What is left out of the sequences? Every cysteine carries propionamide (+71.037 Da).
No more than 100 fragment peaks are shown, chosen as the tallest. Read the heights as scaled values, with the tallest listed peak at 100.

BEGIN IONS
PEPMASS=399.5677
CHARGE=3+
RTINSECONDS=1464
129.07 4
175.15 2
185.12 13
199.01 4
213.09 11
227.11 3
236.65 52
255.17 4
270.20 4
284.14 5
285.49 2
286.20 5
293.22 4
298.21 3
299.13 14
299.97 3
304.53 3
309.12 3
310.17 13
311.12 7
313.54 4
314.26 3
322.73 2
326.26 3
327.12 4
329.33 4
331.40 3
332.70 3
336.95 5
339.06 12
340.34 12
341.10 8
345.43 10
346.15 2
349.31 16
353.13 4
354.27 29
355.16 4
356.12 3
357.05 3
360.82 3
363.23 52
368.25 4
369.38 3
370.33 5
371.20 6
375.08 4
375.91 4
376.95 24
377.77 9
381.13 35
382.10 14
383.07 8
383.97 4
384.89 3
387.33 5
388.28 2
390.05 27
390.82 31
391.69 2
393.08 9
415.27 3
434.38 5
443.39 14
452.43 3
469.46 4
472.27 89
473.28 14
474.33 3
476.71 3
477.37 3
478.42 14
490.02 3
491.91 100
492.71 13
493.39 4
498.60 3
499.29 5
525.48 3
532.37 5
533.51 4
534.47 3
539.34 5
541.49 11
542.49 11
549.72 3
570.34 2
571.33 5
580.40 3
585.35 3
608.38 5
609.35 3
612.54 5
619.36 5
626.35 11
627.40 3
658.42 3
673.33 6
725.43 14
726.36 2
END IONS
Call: IKPEASVPLDK
Match confidence: 99%
Modifications: none | Elemental formula: C54H93N13O17 | Observed mass: 1195.681 Da | Order taken from the database: E4-A5, P8-K11
Annotation:
y4++ 236.65
b3 339.06
b7-H2O++ 354.27
b7++ 363.23
y4 472.27
y4 13C 473.28
y9++ 478.42
b5 539.34
y10++ 542.49
y5 571.33
b6 626.35
b6 13C 627.40
y6 658.42
b7 725.43
b7 13C 726.36

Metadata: The protease here was trypsin. Instrument and fragmentation method: LTQ Orbitrap Velos, CID. Low-resolution MS/MS; allow 0.5 m/z on fragment masses.